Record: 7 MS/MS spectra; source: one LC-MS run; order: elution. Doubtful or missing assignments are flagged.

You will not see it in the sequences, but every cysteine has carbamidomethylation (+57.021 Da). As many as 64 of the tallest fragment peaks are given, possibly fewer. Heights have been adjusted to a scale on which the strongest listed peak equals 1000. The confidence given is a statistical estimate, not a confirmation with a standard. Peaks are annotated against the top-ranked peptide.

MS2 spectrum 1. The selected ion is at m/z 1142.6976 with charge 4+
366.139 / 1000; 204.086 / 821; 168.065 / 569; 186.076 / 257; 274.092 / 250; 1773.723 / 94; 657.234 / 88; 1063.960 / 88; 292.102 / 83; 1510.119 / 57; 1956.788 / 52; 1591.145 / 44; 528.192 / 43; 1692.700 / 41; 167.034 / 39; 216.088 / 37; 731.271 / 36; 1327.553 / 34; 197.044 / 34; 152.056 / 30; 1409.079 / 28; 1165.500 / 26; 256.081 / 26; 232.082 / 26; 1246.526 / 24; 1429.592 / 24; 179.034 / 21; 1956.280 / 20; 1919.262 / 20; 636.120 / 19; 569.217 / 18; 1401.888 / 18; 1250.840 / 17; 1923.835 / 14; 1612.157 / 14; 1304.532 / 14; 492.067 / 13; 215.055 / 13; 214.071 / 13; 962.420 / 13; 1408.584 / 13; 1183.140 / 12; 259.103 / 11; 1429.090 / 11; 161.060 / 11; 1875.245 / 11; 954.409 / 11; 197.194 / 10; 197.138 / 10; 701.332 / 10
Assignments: none
Interpretation: none found

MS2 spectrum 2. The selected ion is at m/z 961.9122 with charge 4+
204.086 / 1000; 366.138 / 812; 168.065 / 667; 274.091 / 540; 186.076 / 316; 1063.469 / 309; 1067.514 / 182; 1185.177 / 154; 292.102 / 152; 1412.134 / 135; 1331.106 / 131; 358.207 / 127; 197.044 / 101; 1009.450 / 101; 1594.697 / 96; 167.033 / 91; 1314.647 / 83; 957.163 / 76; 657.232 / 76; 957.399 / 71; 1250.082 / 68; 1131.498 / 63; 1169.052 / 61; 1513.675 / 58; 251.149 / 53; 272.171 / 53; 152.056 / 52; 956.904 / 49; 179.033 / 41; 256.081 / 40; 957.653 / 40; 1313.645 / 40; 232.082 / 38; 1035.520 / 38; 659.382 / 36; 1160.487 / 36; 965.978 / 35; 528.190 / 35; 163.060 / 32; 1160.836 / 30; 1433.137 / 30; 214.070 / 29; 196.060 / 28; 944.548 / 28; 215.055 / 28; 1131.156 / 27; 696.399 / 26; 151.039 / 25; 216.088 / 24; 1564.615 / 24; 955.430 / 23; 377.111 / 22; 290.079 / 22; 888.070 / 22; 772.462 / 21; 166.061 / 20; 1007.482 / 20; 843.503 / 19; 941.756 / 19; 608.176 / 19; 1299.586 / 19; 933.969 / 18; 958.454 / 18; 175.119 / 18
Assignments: 204.086 -> ox HexNAc | 366.138 -> ox HexHexNAc | 168.065 -> ox HexNAc-2H2O | 274.091 -> ox NeuAc-H2O | 186.076 -> ox HexNAc-H2O | 1067.514 -> Y1²⁺ | 292.102 -> ox NeuAc | 1412.134 -> Y5²⁺ | 1331.106 -> Y4²⁺ | 657.232 -> ox HexHexNAcNeuAc | 1250.082 -> Y3²⁺ | 1169.052 -> Y2²⁺ | 1513.675 -> b14-H2O | 251.149 -> b2 | 272.171 -> y2 | 659.382 -> y6 | 965.978 -> Y0²⁺ | 528.190 -> ox Hex2HexNAc | 944.548 -> y9 | 772.462 -> y7 | 843.503 -> y8 | 941.756 -> Y5³⁺ | 175.119 -> y1
Interpretation: IHM[Oxidation]DCSN[Glycan:HexNAc4Hex5NeuAc1]LTALATSKPR
ID confidence: fairly confident

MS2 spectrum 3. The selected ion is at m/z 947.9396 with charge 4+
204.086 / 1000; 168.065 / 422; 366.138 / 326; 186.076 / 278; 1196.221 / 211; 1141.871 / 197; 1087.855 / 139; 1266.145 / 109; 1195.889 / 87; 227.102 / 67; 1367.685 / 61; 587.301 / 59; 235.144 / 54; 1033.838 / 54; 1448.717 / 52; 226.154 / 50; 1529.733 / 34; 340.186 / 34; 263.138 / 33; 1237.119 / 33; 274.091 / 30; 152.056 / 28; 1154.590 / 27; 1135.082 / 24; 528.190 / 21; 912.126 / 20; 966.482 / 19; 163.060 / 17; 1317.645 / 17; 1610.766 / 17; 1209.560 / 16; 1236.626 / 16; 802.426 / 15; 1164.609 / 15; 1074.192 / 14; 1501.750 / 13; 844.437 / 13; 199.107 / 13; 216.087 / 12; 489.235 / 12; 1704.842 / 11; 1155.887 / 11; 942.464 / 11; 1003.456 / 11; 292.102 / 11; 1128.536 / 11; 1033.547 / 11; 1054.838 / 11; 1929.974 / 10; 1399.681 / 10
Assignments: 204.086 -> ox HexNAc | 168.065 -> ox HexNAc-2H2O | 366.138 -> ox HexHexNAc | 186.076 -> ox HexNAc-H2O | 1266.145 -> Y1²⁺ | 227.102 -> PE internal | 1367.685 -> Y2²⁺ | 587.301 -> y5 | 235.144 -> a2 | 1448.717 -> Y3²⁺ | 226.154 -> PK internal | 1529.733 -> Y4²⁺ | 340.186 -> PEL internal | 263.138 -> b2 | 528.190 -> ox Hex2HexNAc | 912.126 -> Y2³⁺ | 1317.645 -> y12 | 1610.766 -> Y5²⁺ | 802.426 -> y7 | 1164.609 -> Y0²⁺ | 1074.192 -> Y5³⁺ | 1501.750 -> y14 | 844.437 -> Y1³⁺ | 199.107 -> PE-CO internal | 489.235 -> b4 | 1033.547 -> y19²⁺
Interpretation: VYPELPKPSISSNNSKPVEDK plus an N-glycan near 1461 Da; its composition is open
ID confidence: fairly confident

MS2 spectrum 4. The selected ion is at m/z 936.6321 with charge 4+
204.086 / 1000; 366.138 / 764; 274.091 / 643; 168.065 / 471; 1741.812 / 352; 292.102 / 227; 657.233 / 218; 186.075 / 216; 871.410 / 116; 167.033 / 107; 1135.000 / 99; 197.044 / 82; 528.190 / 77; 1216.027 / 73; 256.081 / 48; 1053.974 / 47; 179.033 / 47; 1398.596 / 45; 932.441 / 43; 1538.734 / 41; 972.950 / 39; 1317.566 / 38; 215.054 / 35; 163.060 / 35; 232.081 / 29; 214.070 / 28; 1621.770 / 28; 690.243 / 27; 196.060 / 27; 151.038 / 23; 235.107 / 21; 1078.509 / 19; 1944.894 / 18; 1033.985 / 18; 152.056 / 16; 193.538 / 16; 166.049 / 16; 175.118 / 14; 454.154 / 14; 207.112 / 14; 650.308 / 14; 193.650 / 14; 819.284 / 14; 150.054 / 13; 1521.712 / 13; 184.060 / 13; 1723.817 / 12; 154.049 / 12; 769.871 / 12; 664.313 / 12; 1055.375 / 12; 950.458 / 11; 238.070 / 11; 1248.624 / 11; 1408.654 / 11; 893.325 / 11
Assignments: 204.086 -> ox HexNAc | 366.138 -> ox HexHexNAc | 274.091 -> ox NeuAc-H2O | 168.065 -> ox HexNAc-2H2O | 1741.812 -> Y1 | 292.102 -> ox NeuAc | 657.233 -> ox HexHexNAcNeuAc | 186.075 -> ox HexNAc-H2O | 871.410 -> Y1²⁺ | 1135.000 -> Y4²⁺ | 528.190 -> ox Hex2HexNAc | 1216.027 -> Y5²⁺ | 1053.974 -> Y3²⁺ | 1538.734 -> Y0 | 972.950 -> Y2²⁺ | 235.107 -> b2 | 1944.894 -> Y2 | 175.118 -> y1 | 207.112 -> a2 | 769.871 -> Y0²⁺ | 664.313 -> b6
Interpretation: AYVCGIQNSVSAN[Glycan:HexNAc4Hex5NeuAc2]R
ID confidence: fairly confident

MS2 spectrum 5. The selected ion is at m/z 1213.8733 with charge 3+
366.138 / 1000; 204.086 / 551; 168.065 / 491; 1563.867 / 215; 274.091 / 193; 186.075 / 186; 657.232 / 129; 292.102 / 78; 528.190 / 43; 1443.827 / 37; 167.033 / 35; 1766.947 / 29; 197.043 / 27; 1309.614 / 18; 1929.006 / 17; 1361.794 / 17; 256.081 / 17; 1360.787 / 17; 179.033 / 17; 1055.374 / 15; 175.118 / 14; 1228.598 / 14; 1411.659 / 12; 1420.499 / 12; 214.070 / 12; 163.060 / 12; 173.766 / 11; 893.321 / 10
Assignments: none
Interpretation: no confident match

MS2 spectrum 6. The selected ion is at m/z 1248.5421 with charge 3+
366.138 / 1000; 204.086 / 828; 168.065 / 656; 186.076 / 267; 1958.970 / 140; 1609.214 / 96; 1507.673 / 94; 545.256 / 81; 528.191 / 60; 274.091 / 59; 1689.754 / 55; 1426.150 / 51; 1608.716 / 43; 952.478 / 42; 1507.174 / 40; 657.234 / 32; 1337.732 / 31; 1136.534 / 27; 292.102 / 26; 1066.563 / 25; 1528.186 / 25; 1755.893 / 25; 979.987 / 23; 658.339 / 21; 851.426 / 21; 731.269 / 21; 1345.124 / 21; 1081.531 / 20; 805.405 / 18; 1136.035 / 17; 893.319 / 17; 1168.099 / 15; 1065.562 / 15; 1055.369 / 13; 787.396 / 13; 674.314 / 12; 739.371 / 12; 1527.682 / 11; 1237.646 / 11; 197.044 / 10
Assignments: 366.138 -> ox HexHexNAc | 204.086 -> ox HexNAc | 168.065 -> ox HexNAc-2H2O | 186.076 -> ox HexNAc-H2O | 1958.970 -> Y1 | 545.256 -> y5 | 528.191 -> ox Hex2HexNAc | 952.478 -> y8 | 1755.893 -> Y0 | 979.987 -> Y1²⁺ | 658.339 -> y6 | 1081.531 -> b10-NH3 | 805.405 -> y7 | 1065.562 -> y9 | 787.396 -> b8-NH3 | 674.314 -> b7-NH3 | 1237.646 -> y11
Interpretation: YLGNATAIFFLPDEGK plus an N-glycan near 1988 Da; its composition is open
ID confidence: fairly confident

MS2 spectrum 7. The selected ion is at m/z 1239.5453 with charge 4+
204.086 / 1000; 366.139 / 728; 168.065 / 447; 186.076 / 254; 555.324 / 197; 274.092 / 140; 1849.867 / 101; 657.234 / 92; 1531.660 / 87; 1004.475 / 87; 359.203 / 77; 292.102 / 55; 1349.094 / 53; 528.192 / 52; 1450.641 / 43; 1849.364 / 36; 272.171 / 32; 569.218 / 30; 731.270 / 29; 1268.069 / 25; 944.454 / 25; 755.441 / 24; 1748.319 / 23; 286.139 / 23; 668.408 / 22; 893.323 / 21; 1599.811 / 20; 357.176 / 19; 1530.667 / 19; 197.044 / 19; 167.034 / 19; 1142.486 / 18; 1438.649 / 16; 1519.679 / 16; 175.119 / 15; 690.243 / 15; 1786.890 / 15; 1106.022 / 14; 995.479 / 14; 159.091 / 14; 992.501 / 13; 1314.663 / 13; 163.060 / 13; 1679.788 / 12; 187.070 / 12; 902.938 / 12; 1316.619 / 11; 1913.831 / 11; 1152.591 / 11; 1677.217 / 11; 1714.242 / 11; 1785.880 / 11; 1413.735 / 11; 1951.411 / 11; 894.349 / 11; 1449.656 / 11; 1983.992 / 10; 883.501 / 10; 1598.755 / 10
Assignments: none
Interpretation: unidentified

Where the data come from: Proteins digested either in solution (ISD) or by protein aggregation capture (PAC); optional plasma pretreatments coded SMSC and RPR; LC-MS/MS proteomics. The peptides result from digestion with trypsin. Tandem mass spectra were obtained by HCD.